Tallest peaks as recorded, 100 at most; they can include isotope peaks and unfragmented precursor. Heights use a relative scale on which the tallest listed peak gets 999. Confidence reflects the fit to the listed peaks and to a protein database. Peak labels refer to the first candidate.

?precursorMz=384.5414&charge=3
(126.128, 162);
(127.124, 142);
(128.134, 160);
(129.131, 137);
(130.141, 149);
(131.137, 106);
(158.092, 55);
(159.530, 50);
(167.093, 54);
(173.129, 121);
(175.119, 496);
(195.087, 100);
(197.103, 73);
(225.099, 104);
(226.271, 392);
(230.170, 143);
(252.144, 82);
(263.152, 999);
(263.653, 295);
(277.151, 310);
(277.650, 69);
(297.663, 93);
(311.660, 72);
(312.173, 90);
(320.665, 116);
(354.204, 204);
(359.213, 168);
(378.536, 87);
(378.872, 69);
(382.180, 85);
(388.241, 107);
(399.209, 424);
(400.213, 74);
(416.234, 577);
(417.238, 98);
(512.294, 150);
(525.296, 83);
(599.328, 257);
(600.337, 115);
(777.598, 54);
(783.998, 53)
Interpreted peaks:
- y(1), 175.119
- y(2), 312.173
- y(3), 399.209
- y(4), 512.294
- y(5), 599.328
- b(1), 359.213
- b(2), 416.234
- b(3)(2+), 277.151
- b(4)(2+), 320.665
- y(1)-NH3, 158.092
- y(3)-NH3, 382.180
- b(4)-H2O(2+), 311.660
- a(2), 388.241
- a(3), 525.296
- precursor-H2O(3+), 378.536
- internal GH-CO, 167.093
- internal GH, 195.087
- internal HS-CO, 197.103
- internal HS, 225.099
- intact tag, 230.170
- reporter ion, 126.128
- reporter ion, 127.124
- reporter ion, 128.134
- reporter ion, 129.131
- reporter ion, 130.141
- reporter ion, 131.137
- precursor-H2O(3+) isotope, 378.872
- y(3) isotope, 400.213
- b(2) isotope, 417.238
Plausible peptides:
1) [TMT6plex]-EGHSLSHR - near certain
Elemental formula: C45[13C]4H79N16[15N]O15; Precursor mass error: -1.9 ppm; Matched intensity: 65%; Cleavages seen: 7 of 7; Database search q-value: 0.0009; Protein: Malonate--CoA ligase ACSF3, mitochondrial (ACSF3, Q4G176); Measured neutral mass: 1150.602 Da

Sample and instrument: Organism of origin: Homo sapiens. Sample details: strain: SaOS-2; material: osteosarcoma cells; tmt mix: MST4 overexpression and empty vector control, three replicates each. The sample was digested using trypsin. MS instrument: Orbitrap Fusion | fragmentation: HCD.